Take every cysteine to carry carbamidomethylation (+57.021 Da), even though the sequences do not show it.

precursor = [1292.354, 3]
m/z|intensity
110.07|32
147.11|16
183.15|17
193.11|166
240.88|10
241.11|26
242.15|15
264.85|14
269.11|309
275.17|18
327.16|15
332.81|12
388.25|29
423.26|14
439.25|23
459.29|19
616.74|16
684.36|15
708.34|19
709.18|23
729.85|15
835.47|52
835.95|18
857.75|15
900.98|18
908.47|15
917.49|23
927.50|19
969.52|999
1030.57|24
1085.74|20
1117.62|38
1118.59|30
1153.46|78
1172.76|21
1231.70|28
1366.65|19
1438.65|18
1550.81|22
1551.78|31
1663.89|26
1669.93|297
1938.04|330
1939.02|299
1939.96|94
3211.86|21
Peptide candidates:
#1 DKQHLDDITAARLLPLHHMPTQLLSIEESLALQK: fairly confident
Modified residues: none
Monoisotopic mass: 3874.0775 Da
Explained intensity: 67%
Order taken from the database: D1-H17, P20-L24, E27-L30
What each peak is: 147.11: y1; 275.17: y2; 388.25: y3; 459.29: y4; 917.49: y8; 1030.57: y9; 1117.62: y10; 1669.93: y15; 835.47: y15 2+; 900.98: y16 2+; 1938.04: b17; 969.52: b17 2+; 835.95: b15-NH3 2+; 241.11: internal HM-CO; 242.15: internal QL; 269.11: internal HM; 327.16: internal PTQ; 110.07: H immonium

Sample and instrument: The biological source of the sample is Homo sapiens. The peptides come from proteins digested with trypsin. Fragmented using HCD.